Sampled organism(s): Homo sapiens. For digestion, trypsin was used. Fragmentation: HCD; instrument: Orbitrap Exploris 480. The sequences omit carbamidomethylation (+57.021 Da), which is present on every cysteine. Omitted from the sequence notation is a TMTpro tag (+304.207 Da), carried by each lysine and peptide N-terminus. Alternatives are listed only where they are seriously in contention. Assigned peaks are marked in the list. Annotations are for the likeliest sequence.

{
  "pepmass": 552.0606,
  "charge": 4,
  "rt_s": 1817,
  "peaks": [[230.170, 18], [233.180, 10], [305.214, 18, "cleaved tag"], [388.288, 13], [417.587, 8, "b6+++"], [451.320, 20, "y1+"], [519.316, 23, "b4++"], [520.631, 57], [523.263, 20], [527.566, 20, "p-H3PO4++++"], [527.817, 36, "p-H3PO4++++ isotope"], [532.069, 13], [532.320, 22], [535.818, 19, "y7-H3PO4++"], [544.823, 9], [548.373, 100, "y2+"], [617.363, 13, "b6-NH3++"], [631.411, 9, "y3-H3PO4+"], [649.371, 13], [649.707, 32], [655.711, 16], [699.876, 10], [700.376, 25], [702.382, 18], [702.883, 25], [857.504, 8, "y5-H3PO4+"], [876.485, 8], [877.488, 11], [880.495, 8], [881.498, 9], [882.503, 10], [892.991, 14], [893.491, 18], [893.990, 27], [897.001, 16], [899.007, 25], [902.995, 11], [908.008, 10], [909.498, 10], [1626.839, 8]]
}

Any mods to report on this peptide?
Affirmative: phosphorylation on T9.

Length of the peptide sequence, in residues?
The peptide is 11 residues long.

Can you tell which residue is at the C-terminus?
K, that is, lysine.

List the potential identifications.
QKGDGRPET[Phospho]PK
Confidence: firm

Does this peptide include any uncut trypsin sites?
Missed cleavages: 1; C-terminal to K2.

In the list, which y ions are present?
y1 and y2.